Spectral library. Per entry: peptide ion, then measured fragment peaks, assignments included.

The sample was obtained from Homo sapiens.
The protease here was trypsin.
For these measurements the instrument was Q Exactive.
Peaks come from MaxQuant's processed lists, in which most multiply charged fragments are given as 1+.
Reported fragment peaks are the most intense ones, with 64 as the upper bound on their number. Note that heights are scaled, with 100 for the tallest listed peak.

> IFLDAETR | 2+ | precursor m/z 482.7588
144.933 2
147.113 2
156.255 2
159.091 2
165.101 3
175.119 13 y1
187.145 3
199.180 13
214.504 3
215.138 3
227.175 3
227.526 3
229.118 3 int(LD)
233.164 56 a2
237.091 3
243.134 3
261.158 20 b2
276.165 19 y2
321.120 4
433.883 3
476.245 36 y4
536.280 4
591.269 49 y5
686.433 4
687.434 4
704.355 100 y6
720.371 4
736.361 6
737.361 6
806.655 5
851.423 53 y7
How sure: 0.99

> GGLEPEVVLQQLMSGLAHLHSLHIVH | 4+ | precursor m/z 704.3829
156.076 97 y1
183.111 8
199.106 30 int(EP-CO)
227.101 75 int(EP)
228.108 9
228.132 75 b3
242.148 10 int(LQ)
243.132 26 int(LE)
255.143 47 y2
326.168 78 int(PEV)
329.179 41 a4
338.133 9
353.180 8
357.172 34 b4
368.226 19 y3
370.206 23 int(LQQ)
397.243 8
409.203 8
425.235 51 int(PEVV)
437.200 23
505.286 10 y4
510.325 8
536.268 9
592.649 9
666.375 24 int(PEVVLQ)
682.337 26 b7
689.375 7
690.856 8
698.884 7
781.404 13 b8
794.432 7
795.424 8
821.121 17
821.444 10
832.947 58 y15++
834.443 8
842.460 9 y7
940.010 7
955.532 10 y8
961.007 31 y17++
1000.529 7
1039.568 7
1047.055 7
1047.534 7
1067.078 18 y19++
1092.597 8 y9
1116.619 8 y20++
1117.134 16
1118.114 9
1150.599 7 b11
1185.607 7
1265.712 7
1297.673 19
1333.743 55 y12
1397.760 8
1420.770 73 y13
1551.813 100 y14
1553.804 52
1775.914 28 y16-NH3
1792.943 66 y16
1903.987 39 y17-NH3
2034.099 68 y18
2036.084 31
2458.314 68 y22
How sure: 0.99

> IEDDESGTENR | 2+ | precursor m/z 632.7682
145.699 4
163.517 3
163.586 4
175.118 6 y1
189.146 3
215.139 26 a2
235.144 5
243.135 9 b2
244.163 5
289.163 4 y2
360.106 5 int(EDD)
387.608 8
414.146 6
422.116 5
435.127 8
450.131 6
456.634 4
463.149 28
463.658 6
471.139 6
473.110 7
479.146 6
480.146 28
495.149 8
546.239 5
576.275 6 y5
583.798 7
663.304 36 y6
792.341 8 y7
844.460 6
848.419 9
907.377 20 y8
929.273 46
996.454 9
1022.399 100 y9
1133.441 8 y10-H2O
1151.445 21 y10
How sure: 0.99

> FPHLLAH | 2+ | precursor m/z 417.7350
156.076 77 y1
166.060 9
175.120 4
178.133 4
217.133 6 a2
223.155 28 int(HL-CO)
227.114 36 y2
235.119 39 int(PH)
242.775 5
251.150 28 int(HL)
253.975 5
321.061 6
340.197 22 y3
344.199 26 y6++
344.702 28
346.221 8
364.231 7 int(HLL)
435.269 13 y4-H2O
453.282 29 y4
590.339 100 y5
622.329 6
644.426 7
693.396 7
845.803 7
How sure: 0.99